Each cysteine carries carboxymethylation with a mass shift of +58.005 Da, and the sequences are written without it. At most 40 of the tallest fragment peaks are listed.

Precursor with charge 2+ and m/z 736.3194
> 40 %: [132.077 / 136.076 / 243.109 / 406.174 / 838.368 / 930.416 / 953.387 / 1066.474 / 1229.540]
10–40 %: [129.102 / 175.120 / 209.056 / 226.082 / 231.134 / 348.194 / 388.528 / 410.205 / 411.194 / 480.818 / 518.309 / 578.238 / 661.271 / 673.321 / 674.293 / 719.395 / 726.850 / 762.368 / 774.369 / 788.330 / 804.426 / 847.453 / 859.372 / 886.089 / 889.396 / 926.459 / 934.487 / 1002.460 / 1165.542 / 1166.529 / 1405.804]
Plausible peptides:
  NQYIDLM[Oxidation]NQCR [99%]
Mods: oxidation on M7
Chemical formula: C59H94N18O22S2
Precursor mass error: +0.7 ppm
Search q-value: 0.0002
Source protein: Protein FAM91A1 (FAM91A1, Q658Y4)
Position in protein: 132-142
Organism: Homo sapiens
Precursor neutral mass: 1470.624 Da
Labelled peaks: imm(Y) (136.076), y1 (175.120), b2-NH3 (226.082), b2 (243.109), b3 (406.174), y4 (578.238), y6 (838.368), y7 (953.387), y8 (1066.474), y9-CH4SO (1165.542), y9 (1229.540)

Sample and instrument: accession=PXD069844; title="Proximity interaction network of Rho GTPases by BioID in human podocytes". The sample under study is from Homo sapiens. Sample details: material: immortalized podocytes, streptavidin pulldown; treatment: BioID bait Cdc42; genotype: wild type. Protease: trypsin. These spectra were measured on Orbitrap Fusion.